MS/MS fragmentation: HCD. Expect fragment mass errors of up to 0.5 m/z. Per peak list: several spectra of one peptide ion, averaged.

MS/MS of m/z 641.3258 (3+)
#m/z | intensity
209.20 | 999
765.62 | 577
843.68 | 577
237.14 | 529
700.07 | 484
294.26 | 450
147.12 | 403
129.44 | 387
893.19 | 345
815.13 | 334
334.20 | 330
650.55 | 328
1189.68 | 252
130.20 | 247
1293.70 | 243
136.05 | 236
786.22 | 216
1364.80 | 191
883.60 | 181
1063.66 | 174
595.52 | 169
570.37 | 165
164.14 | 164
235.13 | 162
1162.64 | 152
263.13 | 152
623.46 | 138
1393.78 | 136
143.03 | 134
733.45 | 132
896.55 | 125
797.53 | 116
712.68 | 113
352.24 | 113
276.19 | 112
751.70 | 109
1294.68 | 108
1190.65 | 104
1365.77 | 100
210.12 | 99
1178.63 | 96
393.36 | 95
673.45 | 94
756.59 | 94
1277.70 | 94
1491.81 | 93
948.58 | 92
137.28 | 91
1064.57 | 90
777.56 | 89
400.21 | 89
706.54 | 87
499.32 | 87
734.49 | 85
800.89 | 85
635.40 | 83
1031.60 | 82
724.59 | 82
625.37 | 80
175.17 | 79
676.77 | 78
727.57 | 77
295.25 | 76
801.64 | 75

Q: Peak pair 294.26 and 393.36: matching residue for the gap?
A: For a gap of 99.10, the match is valine (V), with residue mass 99.07.

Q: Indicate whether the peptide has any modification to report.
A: No modification to report.

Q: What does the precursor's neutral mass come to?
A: Neutral mass: 1920.956 Da; formula: (m/z − 1.00728) × 3.

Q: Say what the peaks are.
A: Imm-Y 136.05 | y(1) 147.12 | a(2) 209.20 | b(2) 237.14 | y(2)-H2O 276.19 | y(2) 294.26 | b(3)-H2O 334.20 | b(3) 352.24 | y(3) 393.36 | b(4) 499.32 | b(5) 570.37 | y(10)^2+ 595.52 | y(5) 623.46 | precursor-H2O^3+ 635.40 | b(11)^2+ 650.55 | y(11)^2+ 676.77 | b(12)^2+ 700.07 | y(12)^2+ 712.68 | b(6) 733.45 | b(13)-H2O^2+ 756.59 | b(13)^2+ 765.62 | y(13)^2+ 786.22 | b(14)^2+ 815.13 | y(14)^2+ 843.68 | y(15)^2+ 893.19 | y(10) 1189.68 | y(10) M+1 1190.65

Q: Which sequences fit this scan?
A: HVDFAYPTRPDVMVFK [very strong]